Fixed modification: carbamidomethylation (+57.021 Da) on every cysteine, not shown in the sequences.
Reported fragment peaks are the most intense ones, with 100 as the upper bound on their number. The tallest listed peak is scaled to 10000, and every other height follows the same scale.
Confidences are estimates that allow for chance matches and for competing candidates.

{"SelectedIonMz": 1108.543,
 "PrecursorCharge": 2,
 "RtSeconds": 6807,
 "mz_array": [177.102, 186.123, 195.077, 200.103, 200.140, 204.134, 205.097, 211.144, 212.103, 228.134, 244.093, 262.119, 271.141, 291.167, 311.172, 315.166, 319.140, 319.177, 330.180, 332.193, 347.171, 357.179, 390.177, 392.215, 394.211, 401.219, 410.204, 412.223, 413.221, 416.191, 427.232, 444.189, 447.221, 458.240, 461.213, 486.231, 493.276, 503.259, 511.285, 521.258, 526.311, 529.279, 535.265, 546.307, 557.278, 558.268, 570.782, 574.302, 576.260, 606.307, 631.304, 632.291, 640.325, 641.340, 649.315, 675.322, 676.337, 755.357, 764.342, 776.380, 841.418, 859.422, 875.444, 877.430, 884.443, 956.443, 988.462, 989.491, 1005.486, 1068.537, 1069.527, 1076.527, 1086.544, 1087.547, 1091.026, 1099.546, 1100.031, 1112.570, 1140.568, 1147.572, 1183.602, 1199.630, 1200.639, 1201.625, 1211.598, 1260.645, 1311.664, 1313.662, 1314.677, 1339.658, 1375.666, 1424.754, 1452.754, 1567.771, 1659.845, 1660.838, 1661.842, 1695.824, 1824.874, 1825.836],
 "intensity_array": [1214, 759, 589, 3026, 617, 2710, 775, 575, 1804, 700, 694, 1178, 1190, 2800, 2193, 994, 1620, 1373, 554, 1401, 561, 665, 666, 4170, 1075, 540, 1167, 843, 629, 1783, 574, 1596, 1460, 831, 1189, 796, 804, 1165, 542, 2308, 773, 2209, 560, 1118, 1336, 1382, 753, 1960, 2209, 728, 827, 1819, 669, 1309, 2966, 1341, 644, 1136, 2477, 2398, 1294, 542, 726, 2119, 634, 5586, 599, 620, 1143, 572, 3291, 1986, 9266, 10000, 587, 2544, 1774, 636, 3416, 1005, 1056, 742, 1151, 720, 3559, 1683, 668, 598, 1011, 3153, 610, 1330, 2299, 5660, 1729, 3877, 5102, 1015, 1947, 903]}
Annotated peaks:
| m/z | ion |
|---|---|
| 186.123 | y2-H2O |
| 200.103 | b2 |
| 204.134 | y2 |
| 244.093 | internal DQ |
| 271.141 | b3 |
| 291.167 | y3 |
| 357.179 | internal QLD |
| 392.215 | y4 |
| 521.258 | y5 |
| 526.311 | b5 |
| 535.265 | b10²⁺ |
| 570.782 | b11²⁺ |
| 606.307 | b12²⁺ |
| 631.304 | y6-H2O |
| 632.291 | y6-NH3 |
| 641.340 | b6 |
| 649.315 | y6 |
| 764.342 | y7 |
| 841.418 | b8 |
| 859.422 | y8-H2O |
| 877.430 | y8 |
| 956.443 | b9 |
| 988.462 | y9-NH3 |
| 1005.486 | y9 |
| 1069.527 | b10 |
| 1076.527 | y10 |
| 1099.546 | precursor-H2O²⁺ |
| 1100.031 | precursor-NH3²⁺ |
| 1112.570 | a11 |
| 1140.568 | b11 |
| 1183.602 | a12 |
| 1211.598 | b12 |
| 1260.645 | y12 |
| 1311.664 | a13 |
| 1339.658 | b13 |
| 1375.666 | y13 |
| 1424.754 | a14 |
| 1452.754 | b14 |
| 1567.771 | b15 |
| 1695.824 | b16 |
| 1824.874 | b17 |
Proposed sequence: AQAVRDAEDLAAQLDQETSGK 99%
Modified residues: none
Molecular formula: C90H150N28O37
Calculated monoisotopic mass: 2215.0717 Da
Share of listed intensity explained: 47%
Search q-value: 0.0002
From protein: Myosin-4 (unc-54, P02566)
Species: Caenorhabditis elegans
Precursor neutral mass: 2215.071 Da
Stretches of unproven order: A1-Q2, V4-R5, A7-E8, G20-K21

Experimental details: Species listed for the study: Caenorhabditis elegans and Homo sapiens. Digestion of the proteins employed trypsin. The mass spectrometer used was Q Exactive HF, with HCD as the fragmentation method.